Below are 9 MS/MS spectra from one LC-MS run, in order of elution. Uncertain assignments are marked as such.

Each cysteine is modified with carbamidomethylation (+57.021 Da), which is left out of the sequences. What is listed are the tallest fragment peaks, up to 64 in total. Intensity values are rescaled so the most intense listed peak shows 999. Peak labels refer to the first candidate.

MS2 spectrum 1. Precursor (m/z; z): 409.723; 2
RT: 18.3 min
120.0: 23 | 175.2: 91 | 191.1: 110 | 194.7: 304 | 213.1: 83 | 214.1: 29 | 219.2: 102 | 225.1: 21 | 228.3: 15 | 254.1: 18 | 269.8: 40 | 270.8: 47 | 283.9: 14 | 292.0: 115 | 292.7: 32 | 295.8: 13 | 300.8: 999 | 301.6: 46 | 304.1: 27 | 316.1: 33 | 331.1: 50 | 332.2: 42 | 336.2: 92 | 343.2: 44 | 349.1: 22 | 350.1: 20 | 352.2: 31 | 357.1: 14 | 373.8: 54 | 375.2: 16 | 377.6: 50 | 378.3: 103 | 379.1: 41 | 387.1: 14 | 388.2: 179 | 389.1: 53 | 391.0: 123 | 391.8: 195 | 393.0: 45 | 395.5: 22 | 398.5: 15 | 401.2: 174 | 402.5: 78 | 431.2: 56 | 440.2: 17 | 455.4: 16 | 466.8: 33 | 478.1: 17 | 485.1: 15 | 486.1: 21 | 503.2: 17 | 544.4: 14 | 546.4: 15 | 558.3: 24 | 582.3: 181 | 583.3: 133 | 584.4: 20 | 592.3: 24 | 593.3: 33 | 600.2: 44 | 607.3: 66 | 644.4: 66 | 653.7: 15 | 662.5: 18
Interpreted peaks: 175.2 y(1), 388.2 y(3), 600.2 y(5), 300.8 y(5)++, 336.2 y(6)++, 219.2 b(2), 316.1 b(3), 431.2 b(4), 644.4 b(6), 582.3 y(5)-H2O, 191.1 a(2), 389.1 y(3) iso1
Candidate: FAPDGRR
Match confidence: fairly confident
Close rivals: none close

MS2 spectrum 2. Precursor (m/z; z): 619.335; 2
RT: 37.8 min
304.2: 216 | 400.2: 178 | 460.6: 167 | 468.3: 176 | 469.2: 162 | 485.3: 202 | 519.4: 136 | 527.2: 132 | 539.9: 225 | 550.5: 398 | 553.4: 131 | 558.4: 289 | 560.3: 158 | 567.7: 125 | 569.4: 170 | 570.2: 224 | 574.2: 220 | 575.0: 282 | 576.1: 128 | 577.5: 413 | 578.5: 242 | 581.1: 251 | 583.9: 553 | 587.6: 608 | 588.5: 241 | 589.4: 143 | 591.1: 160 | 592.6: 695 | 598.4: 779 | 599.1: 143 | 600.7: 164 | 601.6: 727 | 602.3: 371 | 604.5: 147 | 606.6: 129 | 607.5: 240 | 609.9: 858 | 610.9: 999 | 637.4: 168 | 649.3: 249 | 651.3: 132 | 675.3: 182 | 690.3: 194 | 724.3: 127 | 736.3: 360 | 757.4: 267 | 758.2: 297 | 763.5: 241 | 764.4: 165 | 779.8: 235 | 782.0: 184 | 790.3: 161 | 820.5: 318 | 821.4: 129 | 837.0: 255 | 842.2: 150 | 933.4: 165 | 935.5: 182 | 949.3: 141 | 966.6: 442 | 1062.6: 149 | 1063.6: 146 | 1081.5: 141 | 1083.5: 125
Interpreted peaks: 601.6 y(5), 966.6 y(8), 1081.5 y(9), 637.4 b(5), 736.3 b(6), 935.5 b(8), 485.3 y(4)-NH3, 609.9 precursor-H2O++
Candidate: RDFAFVAQQR
Match confidence: leaning
Close rivals: none close

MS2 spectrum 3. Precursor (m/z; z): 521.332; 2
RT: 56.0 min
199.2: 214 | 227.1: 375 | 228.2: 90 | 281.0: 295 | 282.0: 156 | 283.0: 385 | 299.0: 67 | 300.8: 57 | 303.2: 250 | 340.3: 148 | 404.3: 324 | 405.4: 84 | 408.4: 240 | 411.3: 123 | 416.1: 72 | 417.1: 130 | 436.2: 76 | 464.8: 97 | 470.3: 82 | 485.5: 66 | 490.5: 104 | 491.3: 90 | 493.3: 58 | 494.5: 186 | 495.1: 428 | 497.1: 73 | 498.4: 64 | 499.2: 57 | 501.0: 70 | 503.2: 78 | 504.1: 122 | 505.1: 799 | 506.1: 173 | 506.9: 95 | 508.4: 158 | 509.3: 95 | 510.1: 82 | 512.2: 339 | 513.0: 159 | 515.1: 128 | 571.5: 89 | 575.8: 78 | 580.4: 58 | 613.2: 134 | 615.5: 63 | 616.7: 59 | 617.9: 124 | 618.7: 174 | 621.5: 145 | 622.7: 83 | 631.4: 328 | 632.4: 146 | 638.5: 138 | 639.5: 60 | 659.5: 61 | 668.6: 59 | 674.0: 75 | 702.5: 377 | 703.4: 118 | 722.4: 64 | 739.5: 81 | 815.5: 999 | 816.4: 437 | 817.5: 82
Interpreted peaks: 303.2 y(3), 404.3 y(4), 631.4 y(6), 702.5 y(7), 815.5 y(8), 408.4 y(8)++, 464.8 y(9)++, 227.1 b(2), 340.3 b(3), 411.3 b(4), 638.5 b(6), 739.5 b(7), 508.4 b(5)-NH3, 621.5 b(6)-NH3, 722.4 b(7)-NH3, 199.2 a(2), 512.2 precursor-H2O++, 405.4 y(4) iso1, 632.4 y(6) iso1, 639.5 b(6) iso1, 703.4 y(7) iso1, 816.4 y(8) iso1
Candidate: LLLANITGAR
Match confidence: fairly confident
Close rivals: none close

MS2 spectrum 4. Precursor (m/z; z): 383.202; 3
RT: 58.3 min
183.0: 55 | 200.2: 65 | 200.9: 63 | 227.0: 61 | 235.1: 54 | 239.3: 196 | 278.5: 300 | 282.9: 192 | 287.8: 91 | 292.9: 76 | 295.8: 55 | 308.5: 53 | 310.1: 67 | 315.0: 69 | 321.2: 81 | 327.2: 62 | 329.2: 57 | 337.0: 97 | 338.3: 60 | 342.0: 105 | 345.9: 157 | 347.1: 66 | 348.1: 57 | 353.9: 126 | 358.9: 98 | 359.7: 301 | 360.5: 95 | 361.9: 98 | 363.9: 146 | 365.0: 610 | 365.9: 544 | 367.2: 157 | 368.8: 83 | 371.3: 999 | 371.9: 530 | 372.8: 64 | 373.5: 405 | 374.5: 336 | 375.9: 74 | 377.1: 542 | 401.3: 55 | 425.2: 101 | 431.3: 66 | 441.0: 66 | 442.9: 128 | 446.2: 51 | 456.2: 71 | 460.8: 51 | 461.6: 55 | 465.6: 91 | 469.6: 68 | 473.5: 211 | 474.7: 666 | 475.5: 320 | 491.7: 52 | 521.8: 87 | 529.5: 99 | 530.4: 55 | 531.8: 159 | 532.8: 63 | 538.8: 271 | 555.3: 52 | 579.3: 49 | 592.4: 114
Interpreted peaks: nothing assigned
Candidate: no peptide assigned

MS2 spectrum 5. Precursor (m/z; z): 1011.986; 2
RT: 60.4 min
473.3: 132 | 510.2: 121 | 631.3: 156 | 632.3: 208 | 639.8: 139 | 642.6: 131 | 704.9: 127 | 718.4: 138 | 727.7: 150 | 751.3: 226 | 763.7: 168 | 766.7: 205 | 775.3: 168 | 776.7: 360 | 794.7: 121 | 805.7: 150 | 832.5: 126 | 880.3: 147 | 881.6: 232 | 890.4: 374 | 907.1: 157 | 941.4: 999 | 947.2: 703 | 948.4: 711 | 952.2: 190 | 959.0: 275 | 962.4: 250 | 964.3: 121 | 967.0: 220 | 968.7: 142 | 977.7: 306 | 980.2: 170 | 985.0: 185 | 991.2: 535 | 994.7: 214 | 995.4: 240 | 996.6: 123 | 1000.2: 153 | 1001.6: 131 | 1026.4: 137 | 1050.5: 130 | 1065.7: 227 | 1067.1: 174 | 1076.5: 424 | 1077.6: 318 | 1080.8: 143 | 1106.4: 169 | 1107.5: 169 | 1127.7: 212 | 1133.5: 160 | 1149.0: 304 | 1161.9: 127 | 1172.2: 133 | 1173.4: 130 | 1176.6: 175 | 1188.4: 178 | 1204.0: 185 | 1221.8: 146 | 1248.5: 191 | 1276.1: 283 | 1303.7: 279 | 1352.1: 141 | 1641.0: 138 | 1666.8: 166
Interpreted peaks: 473.3 y(4), 631.3 y(6), 718.4 y(7), 775.3 y(8), 890.4 y(9), 1076.5 y(10), 1303.7 y(12), 941.4 y(17)++, 947.2 b(9), 1133.5 b(10), 1248.5 b(11), 1077.6 y(10) iso1
Candidate: AAPYGEMQVWDGSGTGQIR
Match confidence: fairly confident
Close rivals: none close

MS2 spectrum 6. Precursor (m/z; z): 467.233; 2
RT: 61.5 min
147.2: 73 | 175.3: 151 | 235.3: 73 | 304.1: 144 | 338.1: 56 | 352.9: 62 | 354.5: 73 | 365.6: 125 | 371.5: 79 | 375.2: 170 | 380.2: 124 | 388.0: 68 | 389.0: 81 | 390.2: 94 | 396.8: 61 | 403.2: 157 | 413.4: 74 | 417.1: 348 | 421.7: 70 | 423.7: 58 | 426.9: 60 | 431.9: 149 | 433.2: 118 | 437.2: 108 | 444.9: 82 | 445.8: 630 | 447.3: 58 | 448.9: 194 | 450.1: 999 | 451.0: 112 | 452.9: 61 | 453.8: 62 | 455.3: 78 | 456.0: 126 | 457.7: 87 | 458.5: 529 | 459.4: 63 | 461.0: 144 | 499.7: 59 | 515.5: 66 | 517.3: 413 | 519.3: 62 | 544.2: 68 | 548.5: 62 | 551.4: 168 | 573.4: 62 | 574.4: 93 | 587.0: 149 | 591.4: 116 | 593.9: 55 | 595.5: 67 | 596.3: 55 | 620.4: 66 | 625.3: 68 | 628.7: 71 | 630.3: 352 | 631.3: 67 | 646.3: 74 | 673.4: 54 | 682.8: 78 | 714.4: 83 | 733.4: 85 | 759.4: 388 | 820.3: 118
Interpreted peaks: 175.3 y(1), 403.2 y(3), 517.3 y(4), 630.3 y(5), 304.1 b(2), 417.1 b(3), 646.3 b(5), 759.4 b(6), 458.5 precursor-H2O++, 631.3 y(5) iso1
Candidate: (ac)-M(ox)NLNDLR
Match confidence: leaning
Close rivals: none close

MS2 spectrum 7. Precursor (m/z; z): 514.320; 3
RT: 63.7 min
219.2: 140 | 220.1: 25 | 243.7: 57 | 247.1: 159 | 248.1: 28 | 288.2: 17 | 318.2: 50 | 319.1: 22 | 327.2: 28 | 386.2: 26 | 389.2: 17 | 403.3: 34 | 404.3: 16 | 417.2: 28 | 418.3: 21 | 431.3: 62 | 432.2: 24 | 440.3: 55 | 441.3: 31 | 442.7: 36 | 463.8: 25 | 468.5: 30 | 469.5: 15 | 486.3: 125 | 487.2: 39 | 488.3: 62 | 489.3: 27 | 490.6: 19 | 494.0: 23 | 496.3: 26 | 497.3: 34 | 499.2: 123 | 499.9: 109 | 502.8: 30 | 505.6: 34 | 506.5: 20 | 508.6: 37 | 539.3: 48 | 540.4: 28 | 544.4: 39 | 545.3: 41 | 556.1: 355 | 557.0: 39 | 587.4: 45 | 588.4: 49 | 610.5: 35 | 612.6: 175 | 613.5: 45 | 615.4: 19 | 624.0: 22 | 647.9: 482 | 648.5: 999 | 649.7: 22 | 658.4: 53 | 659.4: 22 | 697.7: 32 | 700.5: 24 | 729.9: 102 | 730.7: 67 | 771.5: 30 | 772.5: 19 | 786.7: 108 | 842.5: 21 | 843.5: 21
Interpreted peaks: 288.2 y(2), 499.2 y(9)++, 556.1 y(10)++, 612.6 y(11)++, 647.9 y(12)++, 247.1 b(2), 318.2 b(3), 431.3 b(4), 544.4 b(5), 615.4 b(6), 486.3 b(9)++, 219.2 a(2), 432.2 b(4) iso1
Candidate: FVAILADLQGPKIR
Match confidence: fairly confident
Close rivals: none close

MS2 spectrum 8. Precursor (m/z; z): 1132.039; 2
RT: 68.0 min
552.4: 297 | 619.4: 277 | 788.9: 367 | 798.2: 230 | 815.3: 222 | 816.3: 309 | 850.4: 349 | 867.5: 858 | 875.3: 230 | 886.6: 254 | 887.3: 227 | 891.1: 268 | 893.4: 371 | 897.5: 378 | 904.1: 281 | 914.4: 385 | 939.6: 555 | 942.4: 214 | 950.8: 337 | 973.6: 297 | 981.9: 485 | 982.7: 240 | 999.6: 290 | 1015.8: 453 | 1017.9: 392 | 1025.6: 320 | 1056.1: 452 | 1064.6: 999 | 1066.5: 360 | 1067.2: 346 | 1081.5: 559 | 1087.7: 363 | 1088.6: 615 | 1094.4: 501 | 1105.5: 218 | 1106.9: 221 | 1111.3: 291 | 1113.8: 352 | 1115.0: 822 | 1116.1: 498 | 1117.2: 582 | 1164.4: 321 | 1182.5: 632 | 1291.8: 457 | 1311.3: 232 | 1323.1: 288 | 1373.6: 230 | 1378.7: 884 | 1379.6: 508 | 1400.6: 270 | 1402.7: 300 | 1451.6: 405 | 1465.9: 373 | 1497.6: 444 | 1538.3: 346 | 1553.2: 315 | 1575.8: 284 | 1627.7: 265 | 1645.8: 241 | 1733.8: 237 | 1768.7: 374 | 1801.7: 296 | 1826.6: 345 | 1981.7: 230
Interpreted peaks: 619.4 y(5), 1182.5 y(10), 1378.7 y(12), 1465.9 y(13), 798.2 b(7), 1497.6 b(14), 1627.7 b(15)-NH3, 1081.5 y(9) or b(10), 1379.6 y(12) iso1
Candidate: GQYFTNSSPVTGEEFAEFPR
Match confidence: fairly confident
Close rivals: none close

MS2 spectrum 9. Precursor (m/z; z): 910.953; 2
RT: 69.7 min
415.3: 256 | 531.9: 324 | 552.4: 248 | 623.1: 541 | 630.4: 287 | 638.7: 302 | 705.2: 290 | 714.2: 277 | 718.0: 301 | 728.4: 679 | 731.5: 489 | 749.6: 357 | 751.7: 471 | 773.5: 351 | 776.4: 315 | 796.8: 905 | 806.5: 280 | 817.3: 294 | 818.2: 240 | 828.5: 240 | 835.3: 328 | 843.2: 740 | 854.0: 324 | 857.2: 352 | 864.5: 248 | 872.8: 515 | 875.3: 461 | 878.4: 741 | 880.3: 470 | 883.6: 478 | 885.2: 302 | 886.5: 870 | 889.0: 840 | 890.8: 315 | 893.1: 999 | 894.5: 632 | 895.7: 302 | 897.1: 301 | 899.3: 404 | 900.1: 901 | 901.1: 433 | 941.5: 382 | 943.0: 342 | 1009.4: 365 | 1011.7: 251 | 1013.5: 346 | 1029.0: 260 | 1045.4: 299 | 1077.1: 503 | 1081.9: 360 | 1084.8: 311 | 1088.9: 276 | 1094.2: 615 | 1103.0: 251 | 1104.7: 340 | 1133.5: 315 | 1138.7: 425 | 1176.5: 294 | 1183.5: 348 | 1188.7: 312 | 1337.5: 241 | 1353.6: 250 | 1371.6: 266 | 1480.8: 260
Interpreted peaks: nothing assigned
Candidate: none found

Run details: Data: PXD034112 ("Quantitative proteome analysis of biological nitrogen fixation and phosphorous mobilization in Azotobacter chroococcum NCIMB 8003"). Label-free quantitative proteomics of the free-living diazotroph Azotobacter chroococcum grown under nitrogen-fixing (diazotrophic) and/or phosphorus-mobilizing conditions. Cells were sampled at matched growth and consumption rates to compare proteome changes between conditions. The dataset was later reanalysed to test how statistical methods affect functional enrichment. The sample: organism: Azotobacter chroococcum; strain: NCIMB 8003; material: cells. Proteolysis was carried out with trypsin. Instrument used: Orbitrap Fusion. Fragmentation used: CID. The fragment scans are low resolution (about ±0.5 m/z).